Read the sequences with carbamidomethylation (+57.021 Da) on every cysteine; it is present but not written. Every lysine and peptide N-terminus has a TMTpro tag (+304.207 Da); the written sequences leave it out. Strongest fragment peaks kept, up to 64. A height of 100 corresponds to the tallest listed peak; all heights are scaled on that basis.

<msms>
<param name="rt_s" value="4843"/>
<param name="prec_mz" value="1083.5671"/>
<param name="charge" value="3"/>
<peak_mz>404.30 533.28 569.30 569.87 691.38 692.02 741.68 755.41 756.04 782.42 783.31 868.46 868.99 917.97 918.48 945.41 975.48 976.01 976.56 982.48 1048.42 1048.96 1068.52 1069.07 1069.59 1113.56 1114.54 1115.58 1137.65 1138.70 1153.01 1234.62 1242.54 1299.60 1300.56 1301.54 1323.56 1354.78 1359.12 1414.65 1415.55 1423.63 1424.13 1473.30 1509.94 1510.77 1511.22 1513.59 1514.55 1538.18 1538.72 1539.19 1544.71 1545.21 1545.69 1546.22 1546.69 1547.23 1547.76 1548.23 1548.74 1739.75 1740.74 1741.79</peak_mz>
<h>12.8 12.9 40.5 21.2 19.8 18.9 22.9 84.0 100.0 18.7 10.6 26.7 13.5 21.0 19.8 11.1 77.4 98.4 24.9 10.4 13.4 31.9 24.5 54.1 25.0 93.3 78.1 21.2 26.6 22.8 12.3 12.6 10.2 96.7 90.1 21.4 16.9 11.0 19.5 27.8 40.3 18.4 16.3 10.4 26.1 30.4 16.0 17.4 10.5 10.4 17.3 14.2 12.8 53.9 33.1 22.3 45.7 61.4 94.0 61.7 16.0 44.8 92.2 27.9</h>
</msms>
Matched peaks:
ion	m/z
y8	782.42
y9 +Y	945.41
y11 +PA	1113.56
y12 +E	1242.54
y13 +G	1299.60
y14 +D	1414.65
y15 +V	1513.59
y17 +PE	1739.75
y22(2+)	1323.56
y23(2+) +A	1359.12
y24(2+) +E	1423.63
b1 +V	404.30
b2 +E	533.28
b5 +ATK	1137.65
b5(2+)	569.30
b7(2+) +PF	691.38
b8 +Q	1509.94
b8(2+)	755.41
b10(2+) +PE	868.46
b11(2+) +V	917.97
b12(2+) +D	976.01
b14(2+) +GE	1069.07
b16(2+) +PA	1153.01
b24(2+)	1538.18
b17(2+) or b6	1234.62
y8+i	783.31
y11+i	1114.54
b5+i	1138.70
y13+i	1300.56
b8+i	1510.77
y15+i	1514.55
Match: VEATKPFQPEVDGEPAYGAGGFAFR, 0.99
Molecular formula: C137[13C]14H224N32[15N]4O43 | Calculated monoisotopic mass: 3247.6799 Da | Precursor error: -0.1 ppm | Bonds covered: 14 of 24 | Protein match: Amino acid ABC transporter, periplasmic amino acid-binding protein (KY5_2972, A0A291Q865) | Organism: Streptomyces formicae

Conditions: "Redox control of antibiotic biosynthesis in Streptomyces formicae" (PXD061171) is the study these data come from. Species sampled: Streptomyces formicae. Sample conditions: material: whole-cell biomass; medium: SFM agar; time: 5 days growth. The peptides come from proteins digested with trypsin. MS instrument: Orbitrap Eclipse | fragmentation: CID. Fragments were measured at unit resolution, so match them within 0.5 m/z.